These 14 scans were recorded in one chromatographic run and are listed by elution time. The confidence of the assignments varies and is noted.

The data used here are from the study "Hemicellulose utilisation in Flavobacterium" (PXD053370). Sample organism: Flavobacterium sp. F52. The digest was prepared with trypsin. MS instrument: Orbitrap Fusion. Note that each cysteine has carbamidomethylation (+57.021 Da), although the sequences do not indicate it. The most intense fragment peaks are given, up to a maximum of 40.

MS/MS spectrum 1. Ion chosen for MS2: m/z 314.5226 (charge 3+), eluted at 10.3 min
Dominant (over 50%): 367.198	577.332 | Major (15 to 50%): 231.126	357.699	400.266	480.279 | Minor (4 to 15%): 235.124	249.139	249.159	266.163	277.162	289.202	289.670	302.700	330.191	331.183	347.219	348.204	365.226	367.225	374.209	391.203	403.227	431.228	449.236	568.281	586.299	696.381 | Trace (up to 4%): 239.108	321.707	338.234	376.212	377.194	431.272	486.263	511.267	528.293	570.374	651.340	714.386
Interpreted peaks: 367.198 (y3) | 480.279 (y4) | 577.332 (y5) | 714.386 (y6) | 357.699 (y6++) | 365.226 (b3) | 347.219 (b3-H2O) | 348.204 (b3-NH3) | 431.228 (int PLYG) | 511.267 (int HPLY)
Peptide matches:
  VKHPLYGK (99%)

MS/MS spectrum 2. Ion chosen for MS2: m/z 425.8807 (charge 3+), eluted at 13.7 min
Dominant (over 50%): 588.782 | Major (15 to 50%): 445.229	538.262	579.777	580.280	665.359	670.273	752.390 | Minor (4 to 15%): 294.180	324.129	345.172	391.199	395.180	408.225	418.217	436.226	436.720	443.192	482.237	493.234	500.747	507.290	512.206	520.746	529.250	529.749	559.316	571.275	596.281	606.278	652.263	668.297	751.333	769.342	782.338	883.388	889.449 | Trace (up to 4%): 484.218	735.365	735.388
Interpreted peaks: 294.180 (y2) | 408.225 (y3) | 507.290 (y4) | 665.359 (y6) | 752.390 (y7) | 889.449 (y8) | 445.229 (y8++) | 538.262 (y10++) | 588.782 (y11++) | 668.297 (b7) | 769.342 (b8) | 391.199 (y3-NH3) | 735.365 (y7-NH3) | 436.226 (y8-H2O++) | 500.747 (y9-H2O++) | 529.250 (y10-H2O++) | 529.749 (y10-NH3++) | 579.777 (y11-H2O++) | 751.333 (b8-H2O) | 324.129 (int GEH) | 345.172 (int SGTV)
Peptide matches:
  VTGEHSGTVNFK (99%)

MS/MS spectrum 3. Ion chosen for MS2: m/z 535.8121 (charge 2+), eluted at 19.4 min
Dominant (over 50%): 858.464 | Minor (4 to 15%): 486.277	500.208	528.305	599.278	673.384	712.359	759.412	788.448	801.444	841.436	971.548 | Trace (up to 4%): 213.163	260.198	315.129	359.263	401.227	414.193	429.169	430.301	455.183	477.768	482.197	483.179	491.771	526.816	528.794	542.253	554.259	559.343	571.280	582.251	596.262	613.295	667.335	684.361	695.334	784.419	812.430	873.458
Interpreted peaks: 260.198 (y2) | 359.263 (y3) | 430.301 (y4) | 559.343 (y5) | 673.384 (y6) | 801.444 (y7) | 401.227 (y7++) | 858.464 (y8) | 971.548 (y9) | 486.277 (y9++) | 712.359 (b7) | 784.419 (y7-NH3) | 841.436 (y8-NH3) | 477.768 (y9-NH3++) | 695.334 (b7-NH3) | 684.361 (a7) | 315.129 (int NEA) | 429.169 (int GQNE)
Peptide matches:
  VIGQNEAVLK (99%)

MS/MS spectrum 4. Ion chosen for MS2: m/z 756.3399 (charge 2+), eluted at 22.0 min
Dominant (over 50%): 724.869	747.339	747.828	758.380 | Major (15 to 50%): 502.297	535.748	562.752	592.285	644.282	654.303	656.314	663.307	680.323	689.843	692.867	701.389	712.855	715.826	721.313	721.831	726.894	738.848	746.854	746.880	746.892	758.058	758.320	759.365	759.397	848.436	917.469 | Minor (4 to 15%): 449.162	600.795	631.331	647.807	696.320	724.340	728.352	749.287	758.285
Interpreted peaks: 502.297 (y4) | 701.389 (y6) | 848.436 (y7) | 663.307 (y11++) | 449.162 (b4) | 654.303 (y11-H2O++) | 724.340 (precursor-CH4SO++) | 747.339 (precursor-H2O++) | 747.828 (precursor-NH3++)
Peptide matches:
  ADFDNTM[+15.9949]AQEVVR (90%)

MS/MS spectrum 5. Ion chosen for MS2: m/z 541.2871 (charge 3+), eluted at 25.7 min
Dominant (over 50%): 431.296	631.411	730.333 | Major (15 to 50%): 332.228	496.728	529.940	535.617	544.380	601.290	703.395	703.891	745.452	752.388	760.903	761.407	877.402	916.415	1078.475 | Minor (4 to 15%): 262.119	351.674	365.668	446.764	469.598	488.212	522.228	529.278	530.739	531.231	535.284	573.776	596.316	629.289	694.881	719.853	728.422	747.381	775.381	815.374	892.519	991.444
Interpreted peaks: 332.228 (y3) | 431.296 (y4) | 544.380 (y5) | 631.411 (y6) | 745.452 (y7) | 892.519 (y8) | 446.764 (y8++) | 703.395 (y12++) | 760.903 (y13++) | 488.212 (b4) | 601.290 (b5) | 730.333 (b6) | 365.668 (b6++) | 877.402 (b7) | 991.444 (b8) | 1078.475 (b9) | 728.422 (y7-NH3) | 694.881 (y12-NH3++) | 752.388 (y13-NH3++) | 530.739 (b9-H2O++) | 531.231 (b9-NH3++) | 535.284 (precursor-H2O+++) | 535.617 (precursor-NH3+++) | 262.119 (int FN) | 703.891 (y12++ 13C) | 761.407 (y13++ 13C)
Peptide matches:
  TDDRLEFNSIVGKK (99%)

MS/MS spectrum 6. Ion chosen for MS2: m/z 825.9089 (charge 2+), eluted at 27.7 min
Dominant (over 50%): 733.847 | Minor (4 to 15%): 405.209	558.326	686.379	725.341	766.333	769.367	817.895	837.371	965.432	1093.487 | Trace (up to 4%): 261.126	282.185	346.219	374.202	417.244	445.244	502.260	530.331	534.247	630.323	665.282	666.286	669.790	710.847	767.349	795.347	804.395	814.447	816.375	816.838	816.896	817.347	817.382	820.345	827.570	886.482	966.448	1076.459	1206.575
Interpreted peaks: 405.209 (y4) | 534.247 (y5) | 665.282 (y6) | 766.333 (y7) | 837.371 (y8) | 965.432 (y9) | 1093.487 (y10) | 1206.575 (y11) | 733.847 (y13++) | 769.367 (y14++) | 282.185 (b3) | 445.244 (b4) | 558.326 (b5) | 686.379 (b6) | 814.447 (b7) | 820.345 (y8-NH3) | 1076.459 (y10-NH3) | 725.341 (y13-NH3++) | 530.331 (a5) | 816.896 (precursor-H2O++) | 630.323 (int PYLQQ)
Peptide matches:
  LAPYLQQATMESNGK (99%)

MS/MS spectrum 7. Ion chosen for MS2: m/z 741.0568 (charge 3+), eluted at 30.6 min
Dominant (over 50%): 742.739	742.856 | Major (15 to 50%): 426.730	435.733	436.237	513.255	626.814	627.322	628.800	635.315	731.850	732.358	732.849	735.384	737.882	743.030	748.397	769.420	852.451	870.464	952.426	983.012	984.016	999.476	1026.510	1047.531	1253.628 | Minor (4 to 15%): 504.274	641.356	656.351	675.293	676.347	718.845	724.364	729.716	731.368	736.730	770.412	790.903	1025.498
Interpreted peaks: 504.274 (y4) | 635.315 (y5) | 748.397 (y6) | 1025.498 (y8) | 513.255 (y8++) | 626.814 (y11++) | 676.347 (y12++) | 790.903 (y14++) | 983.012 (y18++) | 641.356 (b6) | 769.420 (b7) | 870.464 (b8) | 435.733 (b8++) | 731.368 (y6-NH3) | 852.451 (b8-H2O) | 426.730 (b8-H2O++) | 735.384 (precursor-NH3+++)
Peptide matches:
  KQAVVDQTVGGINYLMDKNK (90%)

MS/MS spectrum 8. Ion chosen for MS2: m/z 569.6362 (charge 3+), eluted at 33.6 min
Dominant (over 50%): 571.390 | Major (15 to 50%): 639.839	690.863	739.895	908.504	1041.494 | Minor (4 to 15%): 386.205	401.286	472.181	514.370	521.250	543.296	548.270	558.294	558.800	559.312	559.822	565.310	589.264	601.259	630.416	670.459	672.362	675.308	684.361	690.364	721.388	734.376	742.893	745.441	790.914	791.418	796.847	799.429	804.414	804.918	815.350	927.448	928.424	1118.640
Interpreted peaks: 630.416 (y5) | 745.441 (y6) | 908.504 (y7) | 1118.640 (y9) | 559.822 (y9++) | 639.839 (y10++) | 690.364 (y11++) | 739.895 (y12++) | 804.414 (y13++) | 589.264 (b5) | 690.863 (y11++ 13C) | 804.918 (y13++ 13C)
Peptide matches:
  VEVTCPIYDLEIKK (99%)

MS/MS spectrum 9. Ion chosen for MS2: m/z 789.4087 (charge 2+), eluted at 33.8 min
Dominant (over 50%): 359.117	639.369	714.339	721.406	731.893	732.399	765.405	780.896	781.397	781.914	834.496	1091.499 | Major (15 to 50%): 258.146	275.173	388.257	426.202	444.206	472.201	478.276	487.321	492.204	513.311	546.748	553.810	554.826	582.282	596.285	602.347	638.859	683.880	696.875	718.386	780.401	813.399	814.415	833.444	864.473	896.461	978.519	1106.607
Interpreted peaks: 275.173 (y2) | 388.257 (y3) | 487.321 (y4) | 602.347 (y5) | 765.405 (y6) | 864.473 (y7) | 978.519 (y8) | 1106.607 (y9) | 553.810 (y9++) | 638.859 (y11++) | 731.893 (y13++) | 359.117 (b4) | 472.201 (b5) | 714.339 (b7) | 813.399 (b8) | 1091.499 (b10) | 258.146 (y2-NH3) | 582.282 (b6-H2O) | 444.206 (a5) | 780.401 (precursor-H2O++) | 780.896 (precursor-NH3++) | 492.204 (int NVYD) | 732.399 (y13++ 13C) | 781.397 (precursor-NH3++ 13C)
Peptide matches:
  DADGIKNVYDVLQK (99%)

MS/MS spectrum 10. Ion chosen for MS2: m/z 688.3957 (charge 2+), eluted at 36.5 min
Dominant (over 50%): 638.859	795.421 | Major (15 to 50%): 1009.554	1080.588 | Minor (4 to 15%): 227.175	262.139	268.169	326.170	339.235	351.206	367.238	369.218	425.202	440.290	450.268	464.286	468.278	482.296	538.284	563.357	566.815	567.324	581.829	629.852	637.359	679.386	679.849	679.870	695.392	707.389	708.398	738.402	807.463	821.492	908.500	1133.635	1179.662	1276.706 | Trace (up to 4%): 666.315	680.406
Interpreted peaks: 262.139 (y2) | 425.202 (y3) | 538.284 (y4) | 637.359 (y5) | 738.402 (y6) | 795.421 (y7) | 908.500 (y8) | 1009.554 (y9) | 1080.588 (y10) | 1179.662 (y11) | 1276.706 (y12) | 638.859 (y12++) | 367.238 (b4) | 468.278 (b5) | 581.829 (y11-NH3++) | 629.852 (y12-H2O++) | 450.268 (b5-H2O) | 563.357 (b6-H2O) | 339.235 (a4) | 679.386 (precursor-H2O++) | 679.870 (precursor-NH3++) | 482.296 (int PVATI)
Peptide matches:
  VPVATIGTVLYDK (99%)

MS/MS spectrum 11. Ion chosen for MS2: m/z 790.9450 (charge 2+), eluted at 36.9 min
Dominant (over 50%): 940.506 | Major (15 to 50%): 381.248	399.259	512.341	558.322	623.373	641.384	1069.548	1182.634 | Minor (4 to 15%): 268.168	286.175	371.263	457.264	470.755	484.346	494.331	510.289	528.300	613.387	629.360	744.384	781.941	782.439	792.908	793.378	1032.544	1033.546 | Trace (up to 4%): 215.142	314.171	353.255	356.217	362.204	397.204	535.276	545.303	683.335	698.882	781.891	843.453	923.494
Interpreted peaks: 362.204 (y3) | 558.322 (y5) | 629.360 (y6) | 744.384 (y7) | 843.453 (y8) | 940.506 (y9) | 470.755 (y9++) | 1069.548 (y10) | 535.276 (y10++) | 1182.634 (y11) | 698.882 (y13++) | 286.175 (b3) | 399.259 (b4) | 512.341 (b5) | 641.384 (b6) | 268.168 (b3-H2O) | 381.248 (b4-H2O) | 494.331 (b5-H2O) | 623.373 (b6-H2O) | 371.263 (a4) | 484.346 (a5) | 613.387 (a6) | 781.941 (precursor-H2O++) | 782.439 (precursor-NH3++) | 356.217 (int ILE) | 457.264 (int TILE)
Peptide matches:
  ALTILEPVDAPVNTK (99%)

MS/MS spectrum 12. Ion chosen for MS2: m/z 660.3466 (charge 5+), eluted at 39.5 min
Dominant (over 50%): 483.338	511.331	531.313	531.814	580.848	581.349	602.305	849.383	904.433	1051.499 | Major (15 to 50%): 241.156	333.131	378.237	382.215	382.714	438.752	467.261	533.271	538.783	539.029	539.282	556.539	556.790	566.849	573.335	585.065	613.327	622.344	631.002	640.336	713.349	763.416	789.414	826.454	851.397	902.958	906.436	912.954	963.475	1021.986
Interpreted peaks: 533.271 (y4) | 849.383 (y7) | 912.954 (y16++) | 963.475 (y17++) | 713.349 (y19+++) | 511.331 (b5) | 763.416 (b7) | 382.215 (b7++) | 438.752 (b8++) | 467.261 (b9++) | 531.313 (b10++) | 580.848 (b11++) | 902.958 (b17++) | 602.305 (b17+++) | 904.433 (y16-NH3++) | 483.338 (a5) | 531.814 (b10++ 13C) | 581.349 (b11++ 13C)
Peptide matches:
  RAGLLHDIGKVPDTESDLPHALLGMQWAEK (90%)

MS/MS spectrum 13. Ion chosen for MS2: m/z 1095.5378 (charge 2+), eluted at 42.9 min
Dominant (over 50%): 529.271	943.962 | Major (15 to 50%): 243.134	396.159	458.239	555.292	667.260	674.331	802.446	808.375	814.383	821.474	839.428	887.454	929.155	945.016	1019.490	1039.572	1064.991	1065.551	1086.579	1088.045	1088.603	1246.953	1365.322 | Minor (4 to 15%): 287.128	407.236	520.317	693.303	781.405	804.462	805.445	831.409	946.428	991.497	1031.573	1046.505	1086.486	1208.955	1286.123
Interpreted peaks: 802.446 (y8) | 831.409 (y16++) | 943.962 (y19++) | 458.239 (b5) | 529.271 (b6) | 814.383 (b9)
Peptide matches:
  VGFPGAPMGMSQLDPSIGGIMK (60%)
  another sequence or form (40%)

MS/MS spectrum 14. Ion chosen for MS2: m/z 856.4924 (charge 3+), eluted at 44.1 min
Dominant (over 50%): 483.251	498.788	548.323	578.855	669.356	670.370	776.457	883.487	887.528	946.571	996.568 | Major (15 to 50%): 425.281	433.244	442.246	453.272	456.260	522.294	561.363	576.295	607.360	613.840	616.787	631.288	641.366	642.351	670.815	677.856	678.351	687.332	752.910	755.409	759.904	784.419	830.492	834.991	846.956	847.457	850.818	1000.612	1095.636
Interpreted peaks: 776.457 (y7) | 946.571 (y9) | 578.855 (y11++) | 607.360 (y12++) | 784.419 (b8) | 883.487 (b9) | 442.246 (b9++) | 996.568 (b10) | 498.788 (b10++) | 1095.636 (b11) | 548.323 (b11++) | 613.840 (b12++) | 642.351 (b13++) | 433.244 (b9-H2O++) | 669.356 (b14-NH3++) | 850.818 (precursor-NH3+++)
Peptide matches:
  AAVKPTDTVLVMGAGPIGIGLIQFAK (90%)